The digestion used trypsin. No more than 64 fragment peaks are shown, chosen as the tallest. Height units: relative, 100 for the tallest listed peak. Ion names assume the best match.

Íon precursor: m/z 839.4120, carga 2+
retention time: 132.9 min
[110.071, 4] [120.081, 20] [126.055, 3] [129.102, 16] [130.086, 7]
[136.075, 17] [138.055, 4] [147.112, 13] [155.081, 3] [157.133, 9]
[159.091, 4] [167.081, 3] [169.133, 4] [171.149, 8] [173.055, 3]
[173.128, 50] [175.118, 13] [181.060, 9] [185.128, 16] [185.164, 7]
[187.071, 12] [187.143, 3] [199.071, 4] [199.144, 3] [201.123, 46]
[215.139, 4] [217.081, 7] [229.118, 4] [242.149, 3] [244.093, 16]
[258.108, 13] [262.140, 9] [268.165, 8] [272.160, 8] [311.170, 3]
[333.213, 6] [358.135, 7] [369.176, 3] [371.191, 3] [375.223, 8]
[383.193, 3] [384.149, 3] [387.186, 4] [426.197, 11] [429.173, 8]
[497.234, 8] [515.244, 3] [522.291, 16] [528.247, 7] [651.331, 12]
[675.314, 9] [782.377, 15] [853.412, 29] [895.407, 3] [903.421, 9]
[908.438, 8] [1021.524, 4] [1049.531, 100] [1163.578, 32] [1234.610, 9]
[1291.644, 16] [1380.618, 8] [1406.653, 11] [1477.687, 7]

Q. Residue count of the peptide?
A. 16 residues long.

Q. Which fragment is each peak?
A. y1 at 147.112; y2 at 262.140; y3 at 375.223; y4 at 522.291; y5 at 651.331; y6 at 782.377; y7 at 853.412; y9 at 1049.531; y10 at 1163.578; y11 at 1234.610; y12 at 1291.644; y13 at 1406.653; y14 at 1477.687; b2 at 201.123; b3 at 272.160; b4 at 387.186; b6 at 515.244; y1-H2O at 129.102; y1-NH3 at 130.086; b4-H2O at 369.176; b5-H2O at 426.197; b6-H2O at 497.234; a2 at 173.128; int. LA-CO at 157.133; int. DG at 173.055; int. LA at 185.128; int. AD at 187.071; int. LD at 229.118; int. ADG at 244.093; int. PVA at 268.165; int. NPV at 311.170; int. DGAN at 358.135; int. PVAME at 528.247; int. PVAMEF at 675.314; imm F at 120.081

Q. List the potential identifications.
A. SLADGANPVAMEFLDK, probability 99%